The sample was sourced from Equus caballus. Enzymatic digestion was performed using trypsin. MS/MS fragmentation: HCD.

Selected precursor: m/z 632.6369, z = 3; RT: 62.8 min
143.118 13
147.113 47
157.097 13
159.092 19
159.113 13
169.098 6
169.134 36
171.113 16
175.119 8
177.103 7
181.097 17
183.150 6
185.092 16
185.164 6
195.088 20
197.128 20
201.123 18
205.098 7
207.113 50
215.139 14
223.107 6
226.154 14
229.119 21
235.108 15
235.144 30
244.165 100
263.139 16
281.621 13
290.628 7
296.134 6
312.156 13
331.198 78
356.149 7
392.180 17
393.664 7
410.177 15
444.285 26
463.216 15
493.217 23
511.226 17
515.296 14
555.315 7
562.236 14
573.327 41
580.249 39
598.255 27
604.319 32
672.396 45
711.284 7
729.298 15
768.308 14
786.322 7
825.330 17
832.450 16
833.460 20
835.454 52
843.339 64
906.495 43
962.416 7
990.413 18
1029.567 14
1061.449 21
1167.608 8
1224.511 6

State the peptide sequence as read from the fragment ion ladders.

The precursor's neutral mass is 1894.889 Da, given m/z 632.6369 and charge 3+.

y ladder as read from the C-terminus, with water plus a proton (19.018) as the base:
y1 147.113: +128.095 = K
y2 244.165: +97.052 = P
y3 331.198: +87.033 = S
y4 444.285: +113.087 = L/I
y5 573.327: +129.042 = E
y6 672.396: +99.069 = V
y7 835.454: +163.058 = Y
y8 906.495: +71.041 = A
y ion 1167.608: +261.113 = possibly F + N
Last y -> MH+ (whole peptide): 728.29 = a stretch of undetermined residues

b series, read from the N-terminus, beginning at a proton (1.007):
b2 195.088: +194.081 = possibly G + H
b3 296.134: +101.046 = T
b4 410.177: +114.043 = N
b5 511.226: +101.049 = T
b6 598.255: +87.029 = S
b7 729.298: +131.043 = M
b8 786.322: +57.024 = G
b9 843.339: +57.017 = G
b10 990.413: +147.074 = F
b11 1061.449: +71.036 = A
b12 1224.511: +163.062 = Y

Together the steps give (194.081 Da)TNTSMGGFAYVELSPK, with each open stretch written as its mass. Each L may be isoleucine.

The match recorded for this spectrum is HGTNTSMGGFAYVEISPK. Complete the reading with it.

194.081 Da is HG, whose residues add up to 194.080.
Peptide mass: 1894.888 Da (calculated).

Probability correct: 0.99
Fragment ions: [(147.113, "y1"), (157.097, "y3-H2O²⁺"), (177.103, "internal-GF-CO"), (185.092, "internal-SP"), (195.088, "b2"), (201.123, "internal-IS"), (205.098, "internal-GF"), (207.113, "internal-AY-CO"), (226.154, "y2-H2O"), (229.119, "internal-VE"), (235.108, "internal-AY"), (235.144, "internal-YV-CO"), (244.165, "y2"), (263.139, "internal-YV"), (290.628, "b6-H2O²⁺"), (296.134, "b3"), (331.198, "y3"), (356.149, "b7-H2O²⁺"), (392.180, "internal-YVE"), (393.664, "b8²⁺"), (410.177, "b4"), (444.285, "y4"), (463.216, "internal-AYVE"), (493.217, "b5-H2O"), (511.226, "b5"), (555.315, "y5-H2O"), (573.327, "y5"), (580.249, "b6-H2O"), (598.255, "b6"), (672.396, "y6"), (711.284, "b7-H2O"), (729.298, "b7"), (768.308, "b8-H2O"), (786.322, "b8"), (825.330, "b9-H2O"), (835.454, "y7"), (843.339, "b9"), (906.495, "y8"), (962.416, "a10"), (990.413, "b10"), (1061.449, "b11"), (1167.608, "y11"), (1224.511, "b12")]